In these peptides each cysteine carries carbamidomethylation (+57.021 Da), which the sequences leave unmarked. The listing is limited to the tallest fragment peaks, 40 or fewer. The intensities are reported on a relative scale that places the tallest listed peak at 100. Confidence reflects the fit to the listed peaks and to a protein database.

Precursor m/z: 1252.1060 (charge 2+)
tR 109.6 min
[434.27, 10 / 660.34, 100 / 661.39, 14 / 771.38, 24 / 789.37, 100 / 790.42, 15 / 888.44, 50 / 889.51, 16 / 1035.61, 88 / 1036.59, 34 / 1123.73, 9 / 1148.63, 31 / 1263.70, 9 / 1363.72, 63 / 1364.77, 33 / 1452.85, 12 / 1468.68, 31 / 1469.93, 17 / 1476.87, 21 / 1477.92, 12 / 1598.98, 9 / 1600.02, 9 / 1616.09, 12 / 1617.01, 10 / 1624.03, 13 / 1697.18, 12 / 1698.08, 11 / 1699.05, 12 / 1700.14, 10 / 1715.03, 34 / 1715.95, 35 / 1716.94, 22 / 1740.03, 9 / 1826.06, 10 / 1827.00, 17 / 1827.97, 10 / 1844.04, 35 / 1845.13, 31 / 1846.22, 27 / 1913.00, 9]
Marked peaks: 434.27 is y4 | 660.34 is y6 | 789.37 is y7 | 888.44 is y8 | 1035.61 is y9 | 1148.63 is y10 | 1363.72 is y12 | 1476.87 is y13 | 1624.03 is y14 | 1913.00 is y17 | 1468.68 is b13 | 1616.09 is b14 | 1715.03 is b15 | 1844.04 is b16 | 771.38 is y7-H2O | 1123.73 is b10-NH3 | 1598.98 is b14-NH3 | 1827.00 is b16-NH3 | 1826.06 is y16 or b16-H2O | 790.42 is y7 isotope | 889.51 is y8 isotope | 1036.59 is y9 isotope | 1364.77 is y12 isotope | 1477.92 is y13 isotope | 1600.02 is b14-NH3 isotope | 1617.01 is b14 isotope | 1715.95 is b15 isotope | 1827.97 is b16-NH3 isotope | 1845.13 is b16 isotope
Proposed peptide: VTLYNSSDFITNLFVEPEGSDR
Confidence: 99%
Calculated monoisotopic mass: 2502.1914 Da
Precursor mass error: +2.4 ppm
Explained intensity: 85%
Bonds covered: 10 of 21
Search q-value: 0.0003
Species: Mesomycoplasma hyopneumoniae
Order taken from the database: V1-N5, S6-D8, T11-N12, P17-E18, G19-R22

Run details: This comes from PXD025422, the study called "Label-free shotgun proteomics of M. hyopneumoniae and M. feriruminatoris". Species in the dataset: Mesomycoplasma hyopneumoniae 232 and Mycoplasma feriruminatoris. Sample details: strain: 232; material: cells; medium: Hayflick medium without glucose with 0.5% sodium pyruvate; time: 48 h growth. Digest: trypsin. Measured on LTQ Orbitrap Velos (CID). Low-resolution MS/MS; allow 0.5 m/z on fragment masses.